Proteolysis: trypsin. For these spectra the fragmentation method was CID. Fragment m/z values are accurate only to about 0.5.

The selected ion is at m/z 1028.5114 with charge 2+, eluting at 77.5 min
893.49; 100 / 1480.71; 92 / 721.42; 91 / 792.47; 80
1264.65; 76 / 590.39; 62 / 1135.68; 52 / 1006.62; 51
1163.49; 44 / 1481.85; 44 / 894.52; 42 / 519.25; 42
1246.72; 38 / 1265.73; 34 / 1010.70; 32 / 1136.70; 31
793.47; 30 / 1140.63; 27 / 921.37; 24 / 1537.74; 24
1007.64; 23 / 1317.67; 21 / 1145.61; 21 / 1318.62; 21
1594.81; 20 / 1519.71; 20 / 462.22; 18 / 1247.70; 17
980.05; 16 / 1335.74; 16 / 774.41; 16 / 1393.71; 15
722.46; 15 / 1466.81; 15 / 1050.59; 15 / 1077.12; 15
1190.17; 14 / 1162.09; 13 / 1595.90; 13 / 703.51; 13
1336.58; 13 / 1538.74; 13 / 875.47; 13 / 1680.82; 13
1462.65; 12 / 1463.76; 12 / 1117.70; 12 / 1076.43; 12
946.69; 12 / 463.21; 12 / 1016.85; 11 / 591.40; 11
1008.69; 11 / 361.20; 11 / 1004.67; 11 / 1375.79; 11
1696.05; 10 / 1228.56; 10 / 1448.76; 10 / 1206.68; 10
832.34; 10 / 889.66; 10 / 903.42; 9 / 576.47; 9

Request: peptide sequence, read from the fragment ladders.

Given a precursor m/z of 1028.5114 and a charge of 2+, the neutral mass equals 2055.008 Da.

Series: y; read from: C-terminus; start: water plus a proton (19.018):
y? 361.20: +342.18 = a gap that may be R + W (this step gives no order)
y? 462.22: +101.02 = T
y? 519.25: +57.03 = G
y? 590.39: +71.14 = A
y? 721.42: +131.03 = M
y? 792.47: +71.05 = A
y? 893.49: +101.02 = T
y? 1006.62: +113.13 = L/I
y? 1135.68: +129.06 = E
y? 1264.65: +128.97 = E
y? 1393.71: +129.06 = E
y? 1480.71: +87.00 = S
y? 1680.82: +200.11 = a gap that may be A + E, or C + P, or L/I + S, or T + V (this step gives no order)
Subtract the last y ion from the whole peptide (MH+): 375.20 = an unassigned stretch

Start at 1.007 (a proton) and follow the b series from the N-terminus:
b? 463.21: +462.20 = an unassigned stretch
b? 576.47: +113.26 = L/I
b? 921.37: +344.90 = an unassigned stretch
b? 1050.59: +129.22 = E
b? 1163.49: +112.90 = L/I
b? 1335.74: +172.25 = a gap that may be A + T, or D + G (this step gives no order)
b? 1466.81: +131.07 = M
b? 1537.74: +70.93 = A
b? 1594.81: +57.07 = G

Across the two ladders, b 463.21 to the complement of y 1680.82: 87.01 = S

Sequence with mass gaps: [375.20]SLSEEELTAMAGT[342.18]. Leu and Ile weigh the same, so both are written L.

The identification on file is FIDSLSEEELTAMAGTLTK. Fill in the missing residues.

375.20 = FID (calculated 375.179)
342.18 = LTK (calculated 342.227)
The whole peptide comes to 2055.008 Da, against 2055.008 measured.

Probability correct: 99%
Peak identities: 361.20 y3, 462.22 y4, 463.21 b4, 519.25 y5, 576.47 b5, 590.39 y6, 591.40 y6 13C, 703.51 y7-H2O, 721.42 y7, 722.46 y7 13C, 774.41 b7-H2O or y8-H2O, 792.47 y8, 793.47 y8 13C, 875.47 y9-H2O, 889.66 y17-H2O^2, 893.49 y9, 894.52 y9 13C, 903.42 b8-H2O, 921.37 b8, 1006.62 y10, 1007.64 y10 13C, 1050.59 b9, 1135.68 y11, 1136.70 y11 13C, 1145.61 b10-H2O, 1163.49 b10, 1264.65 y12, 1265.73 y12 13C, 1317.67 b12-H2O, 1318.62 b12-H2O 13C, 1335.74 b12, 1336.58 b12 13C, 1393.71 y13, 1448.76 b13-H2O, 1466.81 b13, 1480.71 y14, 1481.85 y14 13C, 1519.71 b14-H2O, 1537.74 b14, 1538.74 b14 13C, 1594.81 b15, 1595.90 b15 13C, 1680.82 y16